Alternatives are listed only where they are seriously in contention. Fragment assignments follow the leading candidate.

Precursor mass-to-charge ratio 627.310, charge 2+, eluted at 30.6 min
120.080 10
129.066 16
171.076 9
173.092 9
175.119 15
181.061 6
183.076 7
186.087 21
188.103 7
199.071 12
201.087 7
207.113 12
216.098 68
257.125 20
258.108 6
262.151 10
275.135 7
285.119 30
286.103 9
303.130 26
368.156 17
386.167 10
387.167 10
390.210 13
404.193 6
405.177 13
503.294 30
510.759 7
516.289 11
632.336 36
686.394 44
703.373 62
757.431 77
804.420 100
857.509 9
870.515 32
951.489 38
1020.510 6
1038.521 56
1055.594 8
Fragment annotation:
175.119: y1
262.151: y2
390.210: y3
503.294: y4
632.336: y5
703.373: y6
804.420: y7
951.489: y8
1038.521: y9
216.098: b2
303.130: b3
1020.510: y9-H2O
510.759: y9-H2O^2
199.071: b2-NH3
285.119: b3-H2O
286.103: b3-NH3
188.103: a2
275.135: a3
173.092: int TA
183.076: int AE-H2O
201.087: int AE
120.080: imm F
Putative IDs:
#1 TNSFTAELQSR (99%)
Formula: C52H84N16O20; Calculated mass: 1252.6048 Da; Share of listed intensity explained: 63%; Cleavages seen: 9 of 10; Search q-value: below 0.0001; Order not shown by the fragments: T1-N2

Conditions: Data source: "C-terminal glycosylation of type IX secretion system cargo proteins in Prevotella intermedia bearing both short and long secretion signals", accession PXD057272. This sample is of Prevotella intermedia ATCC 25611 = DSM 20706 origin. Conditions of this sample: strain: ATCC 25611; medium: brain-heart infusion and tryptic soy broth with hemin, vitamin K and cysteine; time: 24 h growth. Proteins were cut into peptides with trypsin. Instrument used: Orbitrap Fusion Lumos.